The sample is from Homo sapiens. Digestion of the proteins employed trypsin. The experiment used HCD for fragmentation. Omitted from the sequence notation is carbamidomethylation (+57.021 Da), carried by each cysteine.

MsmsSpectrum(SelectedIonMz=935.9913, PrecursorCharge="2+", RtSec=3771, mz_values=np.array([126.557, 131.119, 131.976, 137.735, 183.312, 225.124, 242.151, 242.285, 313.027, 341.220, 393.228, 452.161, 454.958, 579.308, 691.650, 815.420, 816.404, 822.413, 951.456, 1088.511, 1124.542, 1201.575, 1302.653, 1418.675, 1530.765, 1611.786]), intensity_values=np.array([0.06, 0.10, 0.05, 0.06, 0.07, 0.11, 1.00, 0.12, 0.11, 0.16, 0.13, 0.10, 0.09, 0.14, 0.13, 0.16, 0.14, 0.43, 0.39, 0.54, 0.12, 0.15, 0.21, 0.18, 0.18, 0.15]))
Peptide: LQVLDTLHEGWWFAR (99%)
Modifications: none; Molecular formula: C89H127N23O22; Theoretical neutral mass: 1869.9526 Da; Precursor mass error: +8.3 ppm; Explained intensity: 68%; From protein: Tyrosine-protein kinase FRK (FRK, P42685); Location: 69-83; Protein's organism: Homo sapiens; Neutral mass: 1869.968 Da; Residues whose order the peaks leave open: L1-Q2, L4-D5, T6-L7, G10-W11, F13-R15
Fragment assignments: 242.15 b2; 1088.51 y8; 822.41 y6; 951.46 y7; 1302.65 y10; 1530.77 y12; 815.42 y13²⁺; 341.22 b3; 579.31 y4; 393.23 y3; 225.12 b2-NH3